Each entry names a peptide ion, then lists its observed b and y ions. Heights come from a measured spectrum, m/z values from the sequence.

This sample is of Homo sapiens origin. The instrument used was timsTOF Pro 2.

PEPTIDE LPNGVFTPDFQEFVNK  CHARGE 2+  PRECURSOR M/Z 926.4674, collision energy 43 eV
360.224 100 y3+
481.277 100 b5+
507.293 31 y4+
729.393 43 b7+
911.462 73 y7+
941.473 45 b9+
1123.542 42 y9+
1224.589 35 y10+
1371.658 77 y11+
1641.791 36 y14+

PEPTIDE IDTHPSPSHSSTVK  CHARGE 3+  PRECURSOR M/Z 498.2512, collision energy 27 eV
421.722 80 y8++
434.261 67 y4+
465.238 9 y9++
513.764 100 y10++
521.293 67 y5+
582.294 92 y11++
632.818 81 y12++
658.352 75 y6+
690.331 95 y13++
745.384 57 y7+
835.394 64 b8+
842.437 43 y8+
1026.521 50 y10+

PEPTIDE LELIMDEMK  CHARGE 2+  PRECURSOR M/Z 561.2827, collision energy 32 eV
243.134 70 b2+
356.218 74 b3+
407.196 25 y3+
522.223 76 y4+
653.263 88 y5+
766.347 100 y6+
879.431 99 y7+
975.453 60 b8+
1008.474 53 y8+

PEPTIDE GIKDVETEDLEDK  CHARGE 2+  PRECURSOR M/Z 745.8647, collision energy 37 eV
414.235 92 b4+
504.266 83 y4+
513.303 63 b5+
743.393 48 b7+
748.336 48 y6+
849.384 87 y7+
872.436 100 b8+
978.426 76 y8+
987.463 45 b9+
1077.495 67 y9+
1100.547 64 b10+
1192.522 98 y10+
1320.617 42 y11+
1344.617 49 b12+

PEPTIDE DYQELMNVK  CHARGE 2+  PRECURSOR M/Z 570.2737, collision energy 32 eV
407.156 52 b3+
491.265 87 y4+
536.199 37 b4+
604.349 79 y5+
649.283 59 b5+
733.391 100 y6+
861.450 85 y7+